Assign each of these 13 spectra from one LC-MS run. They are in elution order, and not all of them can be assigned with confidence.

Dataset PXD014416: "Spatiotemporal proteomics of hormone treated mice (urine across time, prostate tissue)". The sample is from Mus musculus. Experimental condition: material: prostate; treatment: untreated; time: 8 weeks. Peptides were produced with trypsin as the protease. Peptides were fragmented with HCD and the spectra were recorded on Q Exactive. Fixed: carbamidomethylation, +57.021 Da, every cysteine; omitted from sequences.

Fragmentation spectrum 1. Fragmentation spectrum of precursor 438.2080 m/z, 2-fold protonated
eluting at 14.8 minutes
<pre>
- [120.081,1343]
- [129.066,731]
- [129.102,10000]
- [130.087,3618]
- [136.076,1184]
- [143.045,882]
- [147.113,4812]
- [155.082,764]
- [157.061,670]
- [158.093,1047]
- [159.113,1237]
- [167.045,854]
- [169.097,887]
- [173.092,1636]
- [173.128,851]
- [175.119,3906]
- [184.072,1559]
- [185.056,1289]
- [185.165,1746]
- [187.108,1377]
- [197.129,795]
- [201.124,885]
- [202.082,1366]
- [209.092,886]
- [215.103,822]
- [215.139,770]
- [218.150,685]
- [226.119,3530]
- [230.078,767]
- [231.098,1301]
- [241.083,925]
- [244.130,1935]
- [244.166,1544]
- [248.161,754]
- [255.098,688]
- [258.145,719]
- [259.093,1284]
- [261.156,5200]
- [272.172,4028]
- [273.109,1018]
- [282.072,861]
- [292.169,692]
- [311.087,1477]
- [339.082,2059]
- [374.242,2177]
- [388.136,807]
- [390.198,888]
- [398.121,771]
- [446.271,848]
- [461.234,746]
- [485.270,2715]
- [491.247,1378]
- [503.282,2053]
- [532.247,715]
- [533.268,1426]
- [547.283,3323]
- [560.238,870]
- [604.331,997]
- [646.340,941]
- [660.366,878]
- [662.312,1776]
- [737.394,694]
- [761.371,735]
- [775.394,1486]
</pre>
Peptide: NDE[Methyl]ELNK (fairly high, 90%)
Molecular formula: C35H58N10O16; Share of listed intensity explained: 37%; Backbone bonds with an ion: 6 of 6; Order taken from the database: none
Explained peaks:
- y(1), 147.113
- y(2), 261.156
- y(3), 374.242
- y(4), 503.282
- y(5), 646.340
- y(6), 761.371
- b(2), 230.078
- y(1)-H2O, 129.102
- y(1)-NH3, 130.087
- y(2)-NH3, 244.130
- y(4)-H2O, 485.270
- a(2), 202.082
- DE[Methyl]E internal, 388.136

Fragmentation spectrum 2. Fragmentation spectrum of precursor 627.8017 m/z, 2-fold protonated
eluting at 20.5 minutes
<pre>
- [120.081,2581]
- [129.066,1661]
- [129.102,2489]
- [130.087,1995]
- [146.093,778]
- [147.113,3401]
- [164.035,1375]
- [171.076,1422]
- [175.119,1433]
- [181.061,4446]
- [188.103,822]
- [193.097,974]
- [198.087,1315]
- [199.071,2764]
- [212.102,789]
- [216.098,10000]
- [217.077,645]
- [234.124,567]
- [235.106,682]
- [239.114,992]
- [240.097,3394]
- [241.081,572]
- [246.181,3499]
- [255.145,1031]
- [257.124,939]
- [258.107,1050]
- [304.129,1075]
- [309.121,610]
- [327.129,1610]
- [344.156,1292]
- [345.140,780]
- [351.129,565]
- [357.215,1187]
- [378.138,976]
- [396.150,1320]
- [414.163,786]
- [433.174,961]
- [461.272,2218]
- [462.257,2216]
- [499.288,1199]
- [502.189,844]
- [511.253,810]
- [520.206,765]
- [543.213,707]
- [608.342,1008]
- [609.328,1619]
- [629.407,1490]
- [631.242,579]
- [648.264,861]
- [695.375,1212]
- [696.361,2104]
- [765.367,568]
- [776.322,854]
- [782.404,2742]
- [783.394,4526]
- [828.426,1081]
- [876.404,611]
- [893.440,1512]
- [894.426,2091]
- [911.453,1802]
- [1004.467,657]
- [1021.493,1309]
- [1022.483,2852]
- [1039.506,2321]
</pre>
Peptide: SQQQ[Deamidated]SSFSQVK (low, 45%); or SQQQSSFSQ[Deamidated]VK (very low, 35%); or something unlisted (very low, 20%)
The fragments leave the site open.
Explained peaks (best match):
- y(1), 147.113
- y(2), 246.181
- y(4), 461.272
- y(5), 608.342
- y(6), 695.375
- y(7), 782.404
- y(8), 911.453
- y(9), 1039.506
- b(2), 216.098
- b(3), 344.156
- y(1)-H2O, 129.102
- y(1)-NH3, 130.087
- y(3)-NH3, 357.215
- y(8)-H2O, 893.440
- y(8)-NH3, 894.426
- y(9)-H2O, 1021.493
- y(9)-NH3, 1022.483
- y(9)-H2O^2+, 511.253
- b(2)-H2O, 198.087
- b(2)-NH3, 199.071
- b(3)-NH3, 327.129
- b(7)-H2O, 776.322
- a(2), 188.103
- SF internal, 235.106
- QQ internal, 257.124
- QQ[Deamidated] internal, 258.107
- QQ[Deamidated]S internal, 345.140
- immonium F, 120.081

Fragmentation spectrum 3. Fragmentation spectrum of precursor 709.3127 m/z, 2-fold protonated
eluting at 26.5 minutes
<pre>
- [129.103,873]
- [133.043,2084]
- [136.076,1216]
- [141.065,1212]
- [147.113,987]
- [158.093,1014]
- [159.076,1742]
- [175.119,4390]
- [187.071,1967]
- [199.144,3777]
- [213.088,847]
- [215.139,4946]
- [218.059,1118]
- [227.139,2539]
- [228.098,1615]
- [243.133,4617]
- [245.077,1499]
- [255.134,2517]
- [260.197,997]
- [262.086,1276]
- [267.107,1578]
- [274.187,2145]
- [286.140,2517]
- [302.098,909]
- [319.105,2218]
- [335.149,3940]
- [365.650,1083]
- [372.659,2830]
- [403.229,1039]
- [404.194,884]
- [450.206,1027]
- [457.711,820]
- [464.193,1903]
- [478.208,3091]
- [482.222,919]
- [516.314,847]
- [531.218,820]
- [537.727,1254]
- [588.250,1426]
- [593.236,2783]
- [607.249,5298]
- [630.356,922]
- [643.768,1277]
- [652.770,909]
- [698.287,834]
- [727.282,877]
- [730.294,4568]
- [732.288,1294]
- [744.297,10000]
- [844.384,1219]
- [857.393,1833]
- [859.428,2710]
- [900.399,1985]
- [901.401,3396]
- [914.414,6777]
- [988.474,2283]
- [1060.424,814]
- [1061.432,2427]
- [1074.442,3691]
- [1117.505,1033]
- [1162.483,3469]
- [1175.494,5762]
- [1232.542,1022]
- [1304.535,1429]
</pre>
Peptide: IETCGIHEE[Methyl]CR (low, 50%); or IETCGIHE[Methyl]ECR (very low, 35%)
The fragments leave the site open.
Taxon: Mus musculus
Explained peaks (best match):
- y(1), 175.119
- y(2), 335.149
- y(3), 478.208
- y(4), 607.249
- y(5)^2+, 372.659
- y(6), 857.393
- y(7), 914.414
- y(7)^2+, 457.711
- y(8), 1074.442
- y(8)^2+, 537.727
- y(9), 1175.494
- y(9)^2+, 588.250
- y(10), 1304.535
- y(10)^2+, 652.770
- b(2), 243.133
- y(1)-NH3, 158.093
- y(5)-NH3, 727.282
- y(10)-H2O^2+, 643.768
- a(2), 215.139
- CG internal, 218.059
- TC internal, 262.086
- HE internal, 267.107
- TCG internal, 319.105
- immonium C(cam), 133.043

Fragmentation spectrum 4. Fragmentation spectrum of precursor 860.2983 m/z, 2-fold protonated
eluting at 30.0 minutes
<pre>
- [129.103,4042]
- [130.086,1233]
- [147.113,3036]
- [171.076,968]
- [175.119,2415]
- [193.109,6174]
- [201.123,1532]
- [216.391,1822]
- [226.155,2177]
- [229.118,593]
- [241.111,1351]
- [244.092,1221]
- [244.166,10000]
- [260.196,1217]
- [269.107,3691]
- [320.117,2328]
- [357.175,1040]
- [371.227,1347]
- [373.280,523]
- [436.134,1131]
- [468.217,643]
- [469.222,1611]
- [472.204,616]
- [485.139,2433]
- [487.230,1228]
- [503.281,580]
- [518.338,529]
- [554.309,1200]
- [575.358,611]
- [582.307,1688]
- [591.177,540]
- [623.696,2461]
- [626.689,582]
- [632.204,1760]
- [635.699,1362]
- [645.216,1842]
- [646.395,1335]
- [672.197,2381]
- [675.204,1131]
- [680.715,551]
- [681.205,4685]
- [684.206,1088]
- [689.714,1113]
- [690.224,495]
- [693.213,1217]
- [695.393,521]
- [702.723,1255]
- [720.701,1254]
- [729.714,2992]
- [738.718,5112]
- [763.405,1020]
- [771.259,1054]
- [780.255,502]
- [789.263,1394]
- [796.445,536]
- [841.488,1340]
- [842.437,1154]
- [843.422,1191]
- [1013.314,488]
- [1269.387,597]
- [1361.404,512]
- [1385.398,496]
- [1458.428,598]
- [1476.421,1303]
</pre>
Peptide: no confident match

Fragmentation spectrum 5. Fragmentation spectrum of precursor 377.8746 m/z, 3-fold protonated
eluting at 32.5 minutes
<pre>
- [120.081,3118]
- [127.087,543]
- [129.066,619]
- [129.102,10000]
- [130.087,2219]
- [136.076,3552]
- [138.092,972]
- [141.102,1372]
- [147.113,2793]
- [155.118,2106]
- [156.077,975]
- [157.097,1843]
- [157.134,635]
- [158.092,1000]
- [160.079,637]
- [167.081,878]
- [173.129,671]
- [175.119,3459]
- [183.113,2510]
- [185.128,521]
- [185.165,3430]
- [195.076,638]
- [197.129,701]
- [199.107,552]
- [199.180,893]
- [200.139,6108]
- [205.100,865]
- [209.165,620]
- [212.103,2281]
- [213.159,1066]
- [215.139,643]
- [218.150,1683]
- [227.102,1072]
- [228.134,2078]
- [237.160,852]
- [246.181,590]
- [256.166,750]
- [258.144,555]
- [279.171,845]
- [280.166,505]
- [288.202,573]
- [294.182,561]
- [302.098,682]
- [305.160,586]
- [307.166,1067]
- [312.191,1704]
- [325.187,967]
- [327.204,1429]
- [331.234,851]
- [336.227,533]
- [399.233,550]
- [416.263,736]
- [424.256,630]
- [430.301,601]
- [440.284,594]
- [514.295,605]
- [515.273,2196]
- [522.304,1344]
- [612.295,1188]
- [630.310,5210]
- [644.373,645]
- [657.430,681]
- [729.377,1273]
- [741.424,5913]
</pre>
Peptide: KEEKDVNLR with an M+1 precursor (fairly high, 85%); or something unlisted (very low, 15%)
Molecular formula: C47H83N15O17; Share of listed intensity explained: 16%; Backbone bonds with an ion: 6 of 8; Taxon: Mus musculus; Order taken from the database: K1-E2, E3-K4
Explained peaks:
- y(1), 175.119
- y(2), 288.202
- b(2), 258.144
- b(4), 515.273
- b(5), 630.310
- b(6), 729.377
- y(1)-NH3, 158.092
- b(5)-H2O, 612.295

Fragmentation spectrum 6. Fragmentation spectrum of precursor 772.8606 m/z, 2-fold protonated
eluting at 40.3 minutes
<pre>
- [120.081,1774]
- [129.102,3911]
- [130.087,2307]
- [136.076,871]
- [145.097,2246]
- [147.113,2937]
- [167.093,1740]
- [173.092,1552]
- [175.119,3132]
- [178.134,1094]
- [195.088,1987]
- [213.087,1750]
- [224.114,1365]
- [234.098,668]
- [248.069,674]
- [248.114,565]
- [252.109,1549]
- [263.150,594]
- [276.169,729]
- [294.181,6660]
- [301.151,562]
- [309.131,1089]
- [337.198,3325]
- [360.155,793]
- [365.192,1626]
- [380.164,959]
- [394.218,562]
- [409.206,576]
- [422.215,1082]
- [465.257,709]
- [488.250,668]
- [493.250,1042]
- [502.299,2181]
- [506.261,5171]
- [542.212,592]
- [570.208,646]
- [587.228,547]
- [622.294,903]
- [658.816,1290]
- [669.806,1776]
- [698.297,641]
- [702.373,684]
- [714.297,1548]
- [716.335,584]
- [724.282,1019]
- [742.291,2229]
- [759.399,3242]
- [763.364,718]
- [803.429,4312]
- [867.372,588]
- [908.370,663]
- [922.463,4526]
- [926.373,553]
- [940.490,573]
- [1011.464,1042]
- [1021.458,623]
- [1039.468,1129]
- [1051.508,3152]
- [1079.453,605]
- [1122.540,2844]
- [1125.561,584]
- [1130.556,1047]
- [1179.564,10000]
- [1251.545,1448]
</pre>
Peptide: TASCGQHPSLPDFK (high, 99%)
Molecular formula: C66H101N19O22S; Share of listed intensity explained: 51%; Backbone bonds with an ion: 9 of 13; Taxon: Mus musculus; Order taken from the database: T1-A2, S3-C4, G5-Q6, P8-S9
Explained peaks:
- y(1), 147.113
- y(2), 294.181
- y(3), 409.206
- y(4), 506.261
- y(7), 803.429
- y(8), 940.490
- y(10), 1125.561
- b(2), 173.092
- b(7), 742.291
- b(9), 926.373
- b(10), 1039.468
- b(12), 1251.545
- y(1)-H2O, 129.102
- y(1)-NH3, 130.087
- y(2)-H2O, 276.169
- y(4)-H2O, 488.250
- y(8)-H2O, 922.463
- y(9)-NH3, 1051.508
- b(6)-H2O, 587.228
- b(7)-H2O, 724.282
- b(9)-H2O, 908.370
- b(10)-H2O, 1021.458
- a(2), 145.097
- a(7), 714.297
- a(10), 1011.464
- PD internal, 213.087
- SC internal, 248.069
- PDF internal, 360.155
- immonium F, 120.081

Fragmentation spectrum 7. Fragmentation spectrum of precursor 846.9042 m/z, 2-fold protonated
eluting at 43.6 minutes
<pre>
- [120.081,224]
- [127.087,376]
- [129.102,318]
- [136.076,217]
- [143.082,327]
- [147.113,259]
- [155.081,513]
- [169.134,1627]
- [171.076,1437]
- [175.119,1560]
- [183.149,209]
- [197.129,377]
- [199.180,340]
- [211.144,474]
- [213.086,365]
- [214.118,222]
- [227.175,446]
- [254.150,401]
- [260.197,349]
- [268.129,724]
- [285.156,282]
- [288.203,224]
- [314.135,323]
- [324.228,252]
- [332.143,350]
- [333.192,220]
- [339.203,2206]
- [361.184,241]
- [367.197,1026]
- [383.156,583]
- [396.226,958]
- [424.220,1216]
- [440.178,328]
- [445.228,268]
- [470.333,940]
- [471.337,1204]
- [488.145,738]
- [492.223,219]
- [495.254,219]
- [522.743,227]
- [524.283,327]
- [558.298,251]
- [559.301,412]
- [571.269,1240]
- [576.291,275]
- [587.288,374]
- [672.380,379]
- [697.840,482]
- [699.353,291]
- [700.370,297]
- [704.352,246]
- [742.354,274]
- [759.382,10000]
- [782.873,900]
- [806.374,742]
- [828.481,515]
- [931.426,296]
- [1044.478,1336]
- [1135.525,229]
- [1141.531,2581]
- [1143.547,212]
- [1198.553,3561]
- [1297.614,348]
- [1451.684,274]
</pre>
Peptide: GAP[Oxidation]GPVGPP[Oxidation]GDPGLMGER (fairly high, 90%)
Molecular formula: C71H113N21O25S; Share of listed intensity explained: 68%; Backbone bonds with an ion: 12 of 17; Taxon: Mus musculus; Order taken from the database: G1-A2, G10-D11, P12-L14, G16-E17
Explained peaks:
- y(1), 175.119
- y(3), 361.184
- y(4), 492.223
- y(7), 759.382
- y(9), 931.426
- y(10), 1044.478
- y(10)^2+, 522.743
- y(11), 1141.531
- y(11)^2+, 571.269
- y(12), 1198.553
- y(13), 1297.614
- y(14)^2+, 697.840
- y(15), 1451.684
- y(16)^2+, 782.873
- b(6), 495.254
- y(7)-NH3, 742.354
- a(3), 214.118
- GP-CO internal, 127.087
- P[Oxidation]G-CO internal, 143.082
- GP internal, 155.081
- PV-CO internal, 169.134
- P[Oxidation]G internal, 171.076
- PV internal, 197.129
- DP internal, 213.086
- GPV internal, 254.150
- P[Oxidation]GP internal, 268.129
- P[Oxidation]GPV internal, 367.197
- PP[Oxidation]GD internal, 383.156
- P[Oxidation]GPVG internal, 424.220
- P[Oxidation]GDPG internal, 440.178

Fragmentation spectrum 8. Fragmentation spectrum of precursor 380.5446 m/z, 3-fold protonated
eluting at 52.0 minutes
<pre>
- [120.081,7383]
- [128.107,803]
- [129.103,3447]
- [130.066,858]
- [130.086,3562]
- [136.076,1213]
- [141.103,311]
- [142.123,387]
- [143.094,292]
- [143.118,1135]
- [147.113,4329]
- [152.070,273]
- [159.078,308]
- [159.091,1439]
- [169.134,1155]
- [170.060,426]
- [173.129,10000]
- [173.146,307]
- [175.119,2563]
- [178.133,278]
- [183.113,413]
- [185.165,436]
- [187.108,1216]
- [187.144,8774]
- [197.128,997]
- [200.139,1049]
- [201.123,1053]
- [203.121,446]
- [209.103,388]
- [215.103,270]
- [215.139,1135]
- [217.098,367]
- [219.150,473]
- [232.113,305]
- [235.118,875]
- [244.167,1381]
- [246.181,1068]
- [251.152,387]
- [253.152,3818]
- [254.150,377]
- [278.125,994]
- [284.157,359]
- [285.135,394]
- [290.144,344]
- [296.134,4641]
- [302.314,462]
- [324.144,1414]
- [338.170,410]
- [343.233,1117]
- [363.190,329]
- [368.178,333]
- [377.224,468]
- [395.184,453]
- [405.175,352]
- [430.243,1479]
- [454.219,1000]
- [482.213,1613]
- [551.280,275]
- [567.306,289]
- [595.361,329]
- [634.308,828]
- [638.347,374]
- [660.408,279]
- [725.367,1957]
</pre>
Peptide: SLTLSAHWPK (high, 99%)
Molecular formula: C53H82N14O14; Share of listed intensity explained: 44%; Backbone bonds with an ion: 7 of 9; Taxon: Mus musculus; Order taken from the database: S1-L2, T3-L4
Explained peaks:
- y(1), 147.113
- y(2), 244.167
- y(3), 430.243
- y(4), 567.306
- y(4)^2+, 284.157
- y(5), 638.347
- y(6), 725.367
- y(6)^2+, 363.190
- b(2), 201.123
- y(1)-H2O, 129.103
- y(1)-NH3, 130.086
- b(2)-H2O, 183.113
- a(2), 173.129
- SAH-H2O internal, 278.125
- SAH internal, 296.134
- AHW internal, 395.184
- SAHW internal, 482.213
- immonium W, 159.091

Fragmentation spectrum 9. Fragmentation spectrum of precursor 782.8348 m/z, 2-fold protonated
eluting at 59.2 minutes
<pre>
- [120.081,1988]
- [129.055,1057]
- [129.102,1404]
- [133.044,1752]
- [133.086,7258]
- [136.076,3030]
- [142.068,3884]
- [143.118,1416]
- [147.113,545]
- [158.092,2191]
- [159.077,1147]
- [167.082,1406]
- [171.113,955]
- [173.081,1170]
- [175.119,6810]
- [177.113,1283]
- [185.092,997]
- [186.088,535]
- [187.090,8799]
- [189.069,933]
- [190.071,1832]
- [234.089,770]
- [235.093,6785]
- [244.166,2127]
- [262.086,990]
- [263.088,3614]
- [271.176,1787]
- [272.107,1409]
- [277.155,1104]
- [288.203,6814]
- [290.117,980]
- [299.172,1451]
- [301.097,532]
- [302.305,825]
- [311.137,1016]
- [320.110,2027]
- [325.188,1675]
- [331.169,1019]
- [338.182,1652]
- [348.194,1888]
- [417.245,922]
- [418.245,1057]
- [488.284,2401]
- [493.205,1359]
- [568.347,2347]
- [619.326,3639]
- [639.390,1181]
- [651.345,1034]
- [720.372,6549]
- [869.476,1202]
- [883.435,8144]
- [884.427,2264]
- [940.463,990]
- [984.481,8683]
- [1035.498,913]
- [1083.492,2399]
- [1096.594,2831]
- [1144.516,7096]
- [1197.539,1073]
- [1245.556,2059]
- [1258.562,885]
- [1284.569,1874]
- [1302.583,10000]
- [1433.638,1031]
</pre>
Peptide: MMGTCTYTMAELR (high, 99%)
Molecular formula: C63H105N17O21S4; Share of listed intensity explained: 58%; Backbone bonds with an ion: 12 of 12; Taxon: Mus musculus; Order taken from the database: none
Explained peaks:
- y(1), 175.119
- y(2), 288.203
- y(3), 417.245
- y(4), 488.284
- y(5), 619.326
- y(6), 720.372
- y(7), 883.435
- y(8), 984.481
- y(9), 1144.516
- y(10), 1245.556
- y(11), 1302.583
- y(12), 1433.638
- b(2), 263.088
- b(3), 320.110
- y(1)-NH3, 158.092
- y(2)-NH3, 271.176
- y(11)-H2O, 1284.569
- a(2), 235.093
- GT internal, 159.077
- MG internal, 189.069
- TC-CO internal, 234.089
- TC internal, 262.086
- MGT-H2O internal, 272.107
- MGT internal, 290.117
- immonium C(cam), 133.044
- immonium Y, 136.076

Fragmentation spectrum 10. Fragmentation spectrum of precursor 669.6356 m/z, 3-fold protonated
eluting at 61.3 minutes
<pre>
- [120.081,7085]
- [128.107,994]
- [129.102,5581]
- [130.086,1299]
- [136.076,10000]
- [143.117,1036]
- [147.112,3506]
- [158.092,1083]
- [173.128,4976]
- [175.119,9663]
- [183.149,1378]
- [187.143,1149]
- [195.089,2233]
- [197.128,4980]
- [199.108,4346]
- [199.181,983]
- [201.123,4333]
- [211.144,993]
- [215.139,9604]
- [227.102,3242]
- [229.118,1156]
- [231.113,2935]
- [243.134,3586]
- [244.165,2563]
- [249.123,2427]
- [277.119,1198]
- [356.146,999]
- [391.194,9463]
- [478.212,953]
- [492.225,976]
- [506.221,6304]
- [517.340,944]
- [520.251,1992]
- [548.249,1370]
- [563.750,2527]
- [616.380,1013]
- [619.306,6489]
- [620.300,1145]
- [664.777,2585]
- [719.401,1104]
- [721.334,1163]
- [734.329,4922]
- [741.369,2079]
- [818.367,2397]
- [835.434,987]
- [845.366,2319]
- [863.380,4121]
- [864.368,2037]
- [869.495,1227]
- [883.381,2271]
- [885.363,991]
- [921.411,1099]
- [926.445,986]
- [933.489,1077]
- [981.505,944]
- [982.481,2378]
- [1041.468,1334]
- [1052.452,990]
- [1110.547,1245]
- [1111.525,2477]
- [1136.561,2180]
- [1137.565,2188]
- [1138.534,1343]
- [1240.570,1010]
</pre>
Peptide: ELEGHISDLQEDLDSER + a sodium ion in place of a proton (+21.982 Da) (site open) (fairly high, 90%)
Taxon: Mus musculus
Explained peaks:
- y(1), 175.119
- y(3), 391.194
- y(4), 506.221
- y(5), 619.306
- y(6), 734.329
- y(7), 863.380
- y(11)^2+, 664.777
- y(12)^2+, 721.334
- y(14)^2+, 818.367
- b(2), 243.134
- y(1)-NH3, 158.092
- y(7)-H2O, 845.366
- b(5)-H2O, 548.249
- b(8)-H2O, 885.363
- a(2), 215.139

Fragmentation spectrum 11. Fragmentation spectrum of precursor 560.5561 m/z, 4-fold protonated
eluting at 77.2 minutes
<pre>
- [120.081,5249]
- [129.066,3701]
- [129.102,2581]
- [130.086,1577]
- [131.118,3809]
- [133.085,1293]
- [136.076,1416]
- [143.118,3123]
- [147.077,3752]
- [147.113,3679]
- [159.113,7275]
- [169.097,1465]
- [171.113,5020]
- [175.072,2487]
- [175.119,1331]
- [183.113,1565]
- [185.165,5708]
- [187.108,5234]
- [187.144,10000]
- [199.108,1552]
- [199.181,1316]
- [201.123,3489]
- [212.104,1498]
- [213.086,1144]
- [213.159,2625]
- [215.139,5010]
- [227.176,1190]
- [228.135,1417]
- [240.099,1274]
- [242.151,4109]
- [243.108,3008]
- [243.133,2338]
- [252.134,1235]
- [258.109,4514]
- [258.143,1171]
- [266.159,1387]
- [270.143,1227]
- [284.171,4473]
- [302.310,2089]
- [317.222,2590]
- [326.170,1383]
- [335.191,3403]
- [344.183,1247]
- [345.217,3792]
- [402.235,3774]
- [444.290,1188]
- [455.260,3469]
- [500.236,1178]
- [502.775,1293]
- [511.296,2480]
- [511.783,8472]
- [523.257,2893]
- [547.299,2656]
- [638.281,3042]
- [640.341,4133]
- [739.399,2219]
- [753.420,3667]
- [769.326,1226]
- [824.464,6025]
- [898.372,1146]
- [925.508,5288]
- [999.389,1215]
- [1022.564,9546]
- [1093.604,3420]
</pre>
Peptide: SSTLEVQTLSVAPTALENLHK with an M+1 precursor (high, 99%)
Molecular formula: C97H164N26O34; Share of listed intensity explained: 40%; Backbone bonds with an ion: 10 of 20; Taxon: Mus musculus; Order taken from the database: T3-V11, N18-L19
Explained peaks:
- y(1), 147.113
- y(2), 284.171
- y(4), 511.296
- y(5), 640.341
- y(6), 753.420
- y(7), 824.464
- y(8), 925.508
- y(9), 1022.564
- y(9)^2+, 511.783
- y(10), 1093.604
- y(10)^2+, 547.299
- b(2), 175.072
- y(1)-H2O, 129.102
- y(1)-NH3, 130.086
- y(2)-H2O, 266.159
- y(9)-H2O^2+, 502.775
- b(3)-H2O, 258.109
- b(5)-H2O, 500.236
- a(2), 147.077
- APT-H2O internal, 252.134
- SVA internal, 258.143
- APT internal, 270.143
- TLE-H2O internal, 326.170
- TLE internal, 344.183

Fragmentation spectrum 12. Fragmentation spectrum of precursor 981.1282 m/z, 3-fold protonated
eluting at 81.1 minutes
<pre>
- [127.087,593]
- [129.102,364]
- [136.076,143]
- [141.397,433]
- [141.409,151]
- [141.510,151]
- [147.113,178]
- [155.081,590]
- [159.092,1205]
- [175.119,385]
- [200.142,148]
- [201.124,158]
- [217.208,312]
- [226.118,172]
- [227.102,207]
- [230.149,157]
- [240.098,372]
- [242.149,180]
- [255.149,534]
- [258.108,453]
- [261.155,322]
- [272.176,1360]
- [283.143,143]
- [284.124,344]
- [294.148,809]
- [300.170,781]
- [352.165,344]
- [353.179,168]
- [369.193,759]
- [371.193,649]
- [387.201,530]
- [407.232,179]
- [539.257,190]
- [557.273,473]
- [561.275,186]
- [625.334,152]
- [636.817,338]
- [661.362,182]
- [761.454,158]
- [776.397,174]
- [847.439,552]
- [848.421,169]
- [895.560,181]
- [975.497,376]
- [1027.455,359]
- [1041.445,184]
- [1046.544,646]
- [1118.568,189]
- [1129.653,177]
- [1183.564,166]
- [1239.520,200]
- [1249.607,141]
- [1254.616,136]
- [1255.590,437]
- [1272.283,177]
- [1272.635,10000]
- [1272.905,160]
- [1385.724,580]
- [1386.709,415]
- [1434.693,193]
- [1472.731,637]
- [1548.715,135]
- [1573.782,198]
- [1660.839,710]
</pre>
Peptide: GPEGPQGPP[Oxidation]GHVGPP[Oxidation]GPDECEILDIIM[Oxidation]K (very low, 30%); or something unlisted (medium, 70%)
Explained peaks:
- y(1), 147.113
- y(2), 294.148
- y(3), 407.232
- y(13), 1548.715
- b(2), 155.081
- b(3), 284.124
- b(11), 1027.455
- y(1)-H2O, 129.102
- y(2)-CH4SO, 230.149
- a(2), 127.087

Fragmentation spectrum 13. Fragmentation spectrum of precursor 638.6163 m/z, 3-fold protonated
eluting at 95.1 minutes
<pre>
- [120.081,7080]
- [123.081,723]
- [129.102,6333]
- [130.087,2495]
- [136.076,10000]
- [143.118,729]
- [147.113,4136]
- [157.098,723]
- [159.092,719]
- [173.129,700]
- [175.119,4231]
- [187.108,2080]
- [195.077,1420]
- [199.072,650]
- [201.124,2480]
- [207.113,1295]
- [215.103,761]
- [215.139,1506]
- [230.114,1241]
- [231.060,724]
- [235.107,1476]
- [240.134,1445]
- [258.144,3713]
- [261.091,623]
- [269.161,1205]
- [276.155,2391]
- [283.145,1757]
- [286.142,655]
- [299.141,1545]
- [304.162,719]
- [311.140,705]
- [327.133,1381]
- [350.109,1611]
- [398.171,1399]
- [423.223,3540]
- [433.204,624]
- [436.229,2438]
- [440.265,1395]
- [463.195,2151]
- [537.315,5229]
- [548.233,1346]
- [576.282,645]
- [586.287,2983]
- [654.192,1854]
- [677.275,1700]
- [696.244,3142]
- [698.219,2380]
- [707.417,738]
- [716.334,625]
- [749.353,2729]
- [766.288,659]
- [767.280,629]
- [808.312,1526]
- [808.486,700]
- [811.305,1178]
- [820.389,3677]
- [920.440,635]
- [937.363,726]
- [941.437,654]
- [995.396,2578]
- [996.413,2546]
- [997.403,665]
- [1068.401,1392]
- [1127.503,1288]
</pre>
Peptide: TQDDVDIADVAYYFEK and a sodium ion in place of a proton (+21.982 Da), position not fixed by the fragments (fairly high, 90%)
Explained peaks:
- y(1), 147.113
- y(2), 276.155
- y(3), 423.223
- y(4), 586.287
- y(5), 749.353
- y(6), 820.389
- b(2), 230.114
- b(6), 696.244
- b(9), 995.396
- y(1)-H2O, 129.102
- y(1)-NH3, 130.087
- y(2)-H2O, 258.144
- b(3)-H2O, 327.133
- DV-CO internal, 187.108
- AY-CO internal, 207.113
- DV internal, 215.103
- DD internal, 231.060
- AY internal, 235.107
- YF-CO internal, 283.145
- ADV internal, 286.142
- YF internal, 311.140
- AYY internal, 398.171
- immonium F, 120.081
- immonium Y, 136.076